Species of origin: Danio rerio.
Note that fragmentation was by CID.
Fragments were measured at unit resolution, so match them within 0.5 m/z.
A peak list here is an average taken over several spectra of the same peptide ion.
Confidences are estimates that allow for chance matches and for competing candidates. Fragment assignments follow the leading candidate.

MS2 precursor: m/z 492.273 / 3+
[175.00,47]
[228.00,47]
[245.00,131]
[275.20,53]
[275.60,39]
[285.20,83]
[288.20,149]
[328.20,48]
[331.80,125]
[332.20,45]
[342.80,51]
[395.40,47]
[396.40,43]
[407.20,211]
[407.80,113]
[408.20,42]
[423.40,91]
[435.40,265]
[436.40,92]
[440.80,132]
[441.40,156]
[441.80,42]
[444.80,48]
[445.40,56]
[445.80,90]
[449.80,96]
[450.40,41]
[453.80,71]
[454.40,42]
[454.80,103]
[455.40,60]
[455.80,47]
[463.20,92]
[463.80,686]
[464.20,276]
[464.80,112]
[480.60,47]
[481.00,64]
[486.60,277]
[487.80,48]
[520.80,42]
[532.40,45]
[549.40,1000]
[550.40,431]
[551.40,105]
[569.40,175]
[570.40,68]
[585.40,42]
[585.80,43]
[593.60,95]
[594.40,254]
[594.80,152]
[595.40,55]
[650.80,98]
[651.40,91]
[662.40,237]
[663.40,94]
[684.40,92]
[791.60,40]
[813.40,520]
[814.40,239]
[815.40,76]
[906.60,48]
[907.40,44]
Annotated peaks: y(2) at 288.20; y(3) at 435.40; y(4) at 549.40; y(4)²⁺ at 275.20; y(5) at 662.40; y(5)²⁺ at 331.80; b(8) at 813.40; b(8)²⁺ at 407.20; b(9)²⁺ at 463.80; b(10)²⁺ at 520.80; b(11)²⁺ at 594.40; b(12)²⁺ at 650.80; b(9)-H2O²⁺ at 454.80; p-H2O³⁺ at 486.60; y(3)+i at 436.40; y(4)+i at 550.40; y(5)+i at 663.40; b(8)+i at 814.40
Candidate: DPTAFAPILNFLR - secure
Theoretical neutral mass: 1473.7980 Da
Intensity explained: 58%
Bonds covered: 5 of 12
Stretches of unproven order: D1-I8